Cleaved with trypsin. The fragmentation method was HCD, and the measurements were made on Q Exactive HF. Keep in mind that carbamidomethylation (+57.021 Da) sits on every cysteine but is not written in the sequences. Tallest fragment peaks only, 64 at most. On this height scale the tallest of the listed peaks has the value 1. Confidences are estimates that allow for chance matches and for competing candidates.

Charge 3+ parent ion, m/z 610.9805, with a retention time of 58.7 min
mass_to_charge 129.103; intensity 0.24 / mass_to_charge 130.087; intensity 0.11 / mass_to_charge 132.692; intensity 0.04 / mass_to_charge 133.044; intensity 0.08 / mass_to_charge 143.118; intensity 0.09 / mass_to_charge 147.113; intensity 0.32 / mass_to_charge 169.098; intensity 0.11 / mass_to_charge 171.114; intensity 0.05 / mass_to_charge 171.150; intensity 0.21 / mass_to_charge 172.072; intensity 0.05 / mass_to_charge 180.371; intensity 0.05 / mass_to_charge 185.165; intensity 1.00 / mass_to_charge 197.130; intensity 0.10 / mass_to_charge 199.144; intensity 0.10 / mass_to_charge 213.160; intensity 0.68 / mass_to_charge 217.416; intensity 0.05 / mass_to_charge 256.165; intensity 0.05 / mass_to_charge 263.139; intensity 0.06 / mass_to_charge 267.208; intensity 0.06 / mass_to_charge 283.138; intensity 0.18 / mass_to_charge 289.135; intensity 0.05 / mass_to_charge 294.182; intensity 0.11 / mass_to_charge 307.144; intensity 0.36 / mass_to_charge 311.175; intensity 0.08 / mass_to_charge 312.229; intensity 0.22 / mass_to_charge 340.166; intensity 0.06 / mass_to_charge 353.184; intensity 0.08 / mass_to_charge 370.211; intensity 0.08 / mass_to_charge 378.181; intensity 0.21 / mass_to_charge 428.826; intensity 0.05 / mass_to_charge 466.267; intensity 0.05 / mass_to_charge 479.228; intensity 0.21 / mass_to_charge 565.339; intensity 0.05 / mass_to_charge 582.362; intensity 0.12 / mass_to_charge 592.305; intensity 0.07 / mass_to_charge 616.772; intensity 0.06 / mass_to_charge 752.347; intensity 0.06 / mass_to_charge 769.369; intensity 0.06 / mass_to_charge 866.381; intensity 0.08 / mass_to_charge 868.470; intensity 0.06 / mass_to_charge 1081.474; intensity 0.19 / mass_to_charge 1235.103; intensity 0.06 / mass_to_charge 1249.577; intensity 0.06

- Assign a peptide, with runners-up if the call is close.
  #1 VIVVGNPANTNCLTACK	99%

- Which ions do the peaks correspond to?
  [(129.10, "y1-H2O+"), (130.09, "y1-NH3+"), (133.04, "imm C(cam)"), (147.11, "y1+"), (169.10, "PA internal"), (171.15, "VV-CO internal"), (172.07, "GN internal"), (185.17, "a2+"), (199.14, "VV internal"), (213.16, "b2+"), (256.17, "VVG internal"), (283.14, "NPA internal"), (289.14, "y2-H2O+"), (307.14, "y2+"), (312.23, "b3+"), (370.21, "VVGN internal"), (378.18, "y3+"), (479.23, "y4+"), (565.34, "b6-NH3+"), (582.36, "b6+"), (616.77, "y11-NH3++"), (752.35, "y6+"), (866.38, "y7+"), (1081.47, "y9+"), (1249.58, "y11+")]